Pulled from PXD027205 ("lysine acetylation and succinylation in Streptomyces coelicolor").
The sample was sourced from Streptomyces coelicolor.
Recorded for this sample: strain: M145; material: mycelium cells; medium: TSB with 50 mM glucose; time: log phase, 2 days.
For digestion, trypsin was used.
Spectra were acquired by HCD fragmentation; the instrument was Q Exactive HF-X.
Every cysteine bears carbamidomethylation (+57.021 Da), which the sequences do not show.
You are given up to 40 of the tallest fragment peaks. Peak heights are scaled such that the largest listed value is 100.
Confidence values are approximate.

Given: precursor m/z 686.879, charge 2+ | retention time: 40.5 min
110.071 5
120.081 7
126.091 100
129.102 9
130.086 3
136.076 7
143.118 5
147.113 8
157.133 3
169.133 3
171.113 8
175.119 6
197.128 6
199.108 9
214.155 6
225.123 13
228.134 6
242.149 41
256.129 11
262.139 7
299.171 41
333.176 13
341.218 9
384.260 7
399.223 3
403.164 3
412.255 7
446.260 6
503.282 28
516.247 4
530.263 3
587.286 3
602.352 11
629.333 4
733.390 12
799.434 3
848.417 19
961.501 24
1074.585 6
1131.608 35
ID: AK(ac)GLLDMVGLADK - firm
Modified residues: acetylation on K2
Chemical formula: C60H105N15O19S
Calculated mass: 1371.7432 Da
Share of listed intensity explained: 85%
Bonds covered: 11 of 12
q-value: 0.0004
Order taken from the database: A1-K2
Assignments: Imm-K(ac)-NH3 at 126.091; y1-H2O+ at 129.102; y1-NH3+ at 130.086; Imm-K(ac) at 143.118; y1+ at 147.113; int GL at 171.113; a2+ at 214.155; b2-NH3+ at 225.123; int K(ac)G at 228.134; b2+ at 242.149; y2+ at 262.139; b3+ at 299.171; y3+ at 333.176; int K(ac)GL at 341.218; a4+ at 384.260; int GLLD at 399.223; int DMVG at 403.164; b4+ at 412.255; y4+ at 446.260; y5+ at 503.282; y6+ at 602.352; y7+ at 733.390; y8+ at 848.417; y9+ at 961.501; y10+ at 1074.585; y11+ at 1131.608